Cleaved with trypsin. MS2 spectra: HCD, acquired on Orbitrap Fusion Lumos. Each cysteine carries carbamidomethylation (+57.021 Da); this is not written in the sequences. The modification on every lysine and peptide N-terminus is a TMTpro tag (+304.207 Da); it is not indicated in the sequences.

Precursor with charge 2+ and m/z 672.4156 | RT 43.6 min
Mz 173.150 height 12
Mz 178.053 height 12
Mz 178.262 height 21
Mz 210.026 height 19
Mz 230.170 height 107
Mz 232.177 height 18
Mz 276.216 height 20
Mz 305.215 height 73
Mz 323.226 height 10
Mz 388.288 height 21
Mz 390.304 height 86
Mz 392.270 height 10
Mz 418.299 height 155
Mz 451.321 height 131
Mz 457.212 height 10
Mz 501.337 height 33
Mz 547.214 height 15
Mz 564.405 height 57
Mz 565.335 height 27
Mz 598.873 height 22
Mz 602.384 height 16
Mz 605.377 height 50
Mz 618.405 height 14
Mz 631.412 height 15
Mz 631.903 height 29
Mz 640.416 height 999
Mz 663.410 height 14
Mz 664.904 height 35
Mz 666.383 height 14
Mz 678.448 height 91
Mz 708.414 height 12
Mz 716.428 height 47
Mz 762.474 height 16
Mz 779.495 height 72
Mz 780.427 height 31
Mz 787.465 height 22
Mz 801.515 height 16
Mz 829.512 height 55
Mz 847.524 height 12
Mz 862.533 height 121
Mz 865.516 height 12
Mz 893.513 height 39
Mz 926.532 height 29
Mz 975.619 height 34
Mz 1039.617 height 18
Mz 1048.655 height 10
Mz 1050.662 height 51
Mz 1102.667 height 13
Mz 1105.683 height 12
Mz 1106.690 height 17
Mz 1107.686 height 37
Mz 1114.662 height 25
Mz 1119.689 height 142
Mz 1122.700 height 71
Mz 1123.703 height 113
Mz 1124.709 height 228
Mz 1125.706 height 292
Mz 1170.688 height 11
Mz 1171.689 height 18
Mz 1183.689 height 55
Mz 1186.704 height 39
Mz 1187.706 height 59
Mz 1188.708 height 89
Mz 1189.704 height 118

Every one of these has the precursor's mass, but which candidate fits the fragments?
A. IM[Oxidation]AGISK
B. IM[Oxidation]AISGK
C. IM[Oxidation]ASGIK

C, peptide IM[Oxidation]ASGIK.

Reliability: fairly high
Assigned peaks:
451.32	y1
564.41	y2
779.50	y5
926.53	y6
418.30	b1
565.34	b2
780.43	b5
893.51	b6
762.47	y5-NH3
862.53	y6-CH4SO
501.34	b2-CH4SO
716.43	b5-CH4SO
829.51	b6-CH4SO
390.30	a1
865.52	a6
640.42	precursor-CH4SO 2+
663.41	precursor-H2O 2+
305.22	intact tag